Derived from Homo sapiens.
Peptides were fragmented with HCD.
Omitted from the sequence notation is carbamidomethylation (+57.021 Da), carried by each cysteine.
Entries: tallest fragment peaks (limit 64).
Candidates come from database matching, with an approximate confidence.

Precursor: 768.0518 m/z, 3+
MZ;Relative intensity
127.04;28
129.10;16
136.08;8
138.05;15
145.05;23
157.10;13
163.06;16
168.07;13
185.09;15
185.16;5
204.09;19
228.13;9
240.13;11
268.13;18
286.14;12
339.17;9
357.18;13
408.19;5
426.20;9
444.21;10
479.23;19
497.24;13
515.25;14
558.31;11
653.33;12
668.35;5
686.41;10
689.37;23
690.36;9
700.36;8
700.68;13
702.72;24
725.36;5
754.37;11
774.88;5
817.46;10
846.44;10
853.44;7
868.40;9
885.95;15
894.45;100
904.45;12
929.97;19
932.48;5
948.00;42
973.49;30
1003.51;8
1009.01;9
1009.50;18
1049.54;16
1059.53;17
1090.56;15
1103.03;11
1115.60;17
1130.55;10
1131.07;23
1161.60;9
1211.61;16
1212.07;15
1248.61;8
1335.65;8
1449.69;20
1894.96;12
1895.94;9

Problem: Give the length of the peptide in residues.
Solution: It contains 24 residues.

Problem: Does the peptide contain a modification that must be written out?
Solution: No modification to report.

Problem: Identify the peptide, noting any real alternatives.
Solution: PSTASAPAAVNSSASADKPLSNMK
Est. probability: 99%
Lower-ranked matches: none found

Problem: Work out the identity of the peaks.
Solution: 894.45 y18 2+ | 973.49 y20 2+ | 689.37 y6 | 1449.69 y14 | 479.23 y4 | 929.97 y19 2+ | 268.13 b3-H2O | 1059.53 y22 2+ | 129.10 y1-H2O | 1090.56 y10 | 185.09 b2 | 885.95 y18-NH3 2+ | 515.25 b6 | 157.10 a2 | 497.24 b6-H2O | 357.18 b4 | 286.14 b3 | 240.13 internal APA | 1103.03 y23 2+ | 754.37 b9 | 817.46 y7 | 444.21 b5 | 339.17 b4-H2O | 1161.60 y11 | 426.20 b5-H2O | 1009.01 y21 2+ | 1335.65 y13 | 1003.51 y9 | 1248.61 y12 | 853.44 b10 | 774.88 y15 2+ | 725.36 y14 2+ | 932.48 y8

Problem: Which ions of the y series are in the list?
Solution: y4, y6, y7, y8, y9, y10, y11, y12, y13, y14, y15, y18, y19, y20, y21, y22 and y23.

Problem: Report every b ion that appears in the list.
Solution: b2, b3, b4, b5, b6, b9 and b10.

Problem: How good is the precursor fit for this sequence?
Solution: Theory gives m/z 768.0496; the error is then +2.8 ppm.

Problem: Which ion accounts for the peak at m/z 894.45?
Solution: For m/z 894.45, the assignment is y18 2+: the last 18 residues (PAAVNSSASADKPLSNMK), charge 2+.